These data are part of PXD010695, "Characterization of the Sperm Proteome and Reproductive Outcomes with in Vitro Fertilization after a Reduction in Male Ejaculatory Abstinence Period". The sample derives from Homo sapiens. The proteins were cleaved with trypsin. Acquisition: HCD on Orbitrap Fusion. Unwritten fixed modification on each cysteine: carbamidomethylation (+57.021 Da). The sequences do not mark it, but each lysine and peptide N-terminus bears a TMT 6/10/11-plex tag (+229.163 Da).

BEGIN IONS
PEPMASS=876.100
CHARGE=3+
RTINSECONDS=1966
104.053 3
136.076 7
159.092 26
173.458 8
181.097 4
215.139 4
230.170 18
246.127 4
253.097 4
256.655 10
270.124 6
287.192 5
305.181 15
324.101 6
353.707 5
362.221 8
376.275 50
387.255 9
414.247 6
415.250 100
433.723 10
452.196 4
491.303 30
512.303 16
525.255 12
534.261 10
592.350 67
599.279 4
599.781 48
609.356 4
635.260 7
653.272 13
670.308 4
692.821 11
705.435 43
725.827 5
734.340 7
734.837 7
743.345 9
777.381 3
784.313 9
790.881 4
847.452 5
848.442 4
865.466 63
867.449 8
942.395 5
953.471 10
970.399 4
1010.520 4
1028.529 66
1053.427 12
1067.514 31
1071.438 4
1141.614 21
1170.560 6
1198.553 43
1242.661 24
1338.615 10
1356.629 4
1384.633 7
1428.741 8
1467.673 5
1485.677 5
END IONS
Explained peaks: 376.275 = y1, 491.303 = y2, 592.350 = y3, 705.435 = y4, 865.466 = y5, 1028.529 = y6, 1141.614 = y7, 1242.661 = y8, 1428.741 = y9, 1170.560 = y17++, 287.192 = b1, 415.250 = b2, 512.303 = b3, 609.356 = b4, 953.471 = b7, 1067.514 = b8, 1198.553 = b9, 1384.633 = b10, 1485.677 = b11, 847.452 = y5-H2O, 1010.520 = y6-H2O, 1467.673 = b11-H2O, 387.255 = a2, 215.139 = internal TL, 324.101 = internal YC, 452.196 = internal PPPC, 653.272 = internal PPPCSN, 104.053 = immonium M, 136.076 = immonium Y, 159.092 = immonium W, 230.170 = intact tag
Suggested sequence: GQPPPCSNMWTLYCLTDK (99%)
Formula: C110[13C]8H182N26[15N]2O33S3 | Protein: Isoform 3 of Calcium-binding tyrosine phosphorylation-regulated protein (CABYR, O75952-3) | Location: 188-205 | Precursor neutral mass: 2625.278 Da | Order taken from the database: P5-S7